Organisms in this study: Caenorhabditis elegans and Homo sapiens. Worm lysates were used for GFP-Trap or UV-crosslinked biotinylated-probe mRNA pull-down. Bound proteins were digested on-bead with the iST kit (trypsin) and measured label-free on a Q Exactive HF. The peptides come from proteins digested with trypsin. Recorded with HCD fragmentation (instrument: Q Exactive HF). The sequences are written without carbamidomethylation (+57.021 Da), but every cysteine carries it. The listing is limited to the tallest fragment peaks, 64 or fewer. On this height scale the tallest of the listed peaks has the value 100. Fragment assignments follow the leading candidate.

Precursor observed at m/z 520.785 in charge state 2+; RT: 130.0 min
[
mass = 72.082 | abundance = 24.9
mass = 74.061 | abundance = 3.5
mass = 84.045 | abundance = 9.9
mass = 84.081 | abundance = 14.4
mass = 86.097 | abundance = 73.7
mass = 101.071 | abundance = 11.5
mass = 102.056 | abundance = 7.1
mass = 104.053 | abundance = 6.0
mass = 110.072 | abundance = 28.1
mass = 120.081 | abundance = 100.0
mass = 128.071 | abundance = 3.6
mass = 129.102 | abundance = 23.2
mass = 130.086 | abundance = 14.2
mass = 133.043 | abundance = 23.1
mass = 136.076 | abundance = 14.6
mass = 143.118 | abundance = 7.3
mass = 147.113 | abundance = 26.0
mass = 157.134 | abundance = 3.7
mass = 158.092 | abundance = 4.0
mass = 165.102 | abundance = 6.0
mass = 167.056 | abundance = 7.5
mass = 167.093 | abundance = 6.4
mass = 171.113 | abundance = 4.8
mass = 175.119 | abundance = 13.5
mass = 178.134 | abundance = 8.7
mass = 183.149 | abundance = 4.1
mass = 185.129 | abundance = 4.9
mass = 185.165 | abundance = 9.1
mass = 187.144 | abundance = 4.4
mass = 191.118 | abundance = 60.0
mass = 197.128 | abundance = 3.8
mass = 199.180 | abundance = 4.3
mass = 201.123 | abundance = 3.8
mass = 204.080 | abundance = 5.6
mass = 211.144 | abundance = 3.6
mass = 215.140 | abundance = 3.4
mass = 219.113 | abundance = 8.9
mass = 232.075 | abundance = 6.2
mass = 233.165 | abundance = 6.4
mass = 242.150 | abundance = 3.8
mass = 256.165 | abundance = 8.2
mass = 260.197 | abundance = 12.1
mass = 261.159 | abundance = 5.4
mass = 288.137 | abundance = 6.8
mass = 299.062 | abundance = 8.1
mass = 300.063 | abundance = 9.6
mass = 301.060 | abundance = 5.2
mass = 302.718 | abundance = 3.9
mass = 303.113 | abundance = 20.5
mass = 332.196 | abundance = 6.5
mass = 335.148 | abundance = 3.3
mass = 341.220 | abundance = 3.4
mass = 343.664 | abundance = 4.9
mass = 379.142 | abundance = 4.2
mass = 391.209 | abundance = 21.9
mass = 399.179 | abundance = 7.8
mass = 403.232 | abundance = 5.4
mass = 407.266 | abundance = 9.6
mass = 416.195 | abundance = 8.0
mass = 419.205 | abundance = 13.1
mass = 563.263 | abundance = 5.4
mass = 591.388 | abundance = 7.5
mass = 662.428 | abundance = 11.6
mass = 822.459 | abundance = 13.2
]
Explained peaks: 84.08 Imm-K-NH3, 86.10 Imm-L/I, 120.08 Imm-F, 129.10 y1-H2O, 130.09 y1-NH3, 133.04 Imm-C(cam), 147.11 y1, 157.13 internal AL-CO, 185.13 internal AL, 191.12 a2, 204.08 internal CA-CO, 219.11 b2, 232.08 internal CA, 233.17 internal LF-CO, 256.17 internal AAL, 260.20 y2, 261.16 internal LF, 303.11 internal CAA, 332.20 internal ALF, 379.14 b3, 403.23 internal AALF, 407.27 y3, 416.20 internal CAAL, 591.39 y5, 662.43 y6, 822.46 y7
Sequence: AFCAALFLK (prob. 99%)
Formula: C50H77N11O11S; Monoisotopic mass: 1039.5525 Da; Intensity explained: 62%; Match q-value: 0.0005; Protein: LDL receptor repeat-containing protein egg-1 (egg-1, Q09967); Protein positions: 536-544; Protein's organism: Caenorhabditis elegans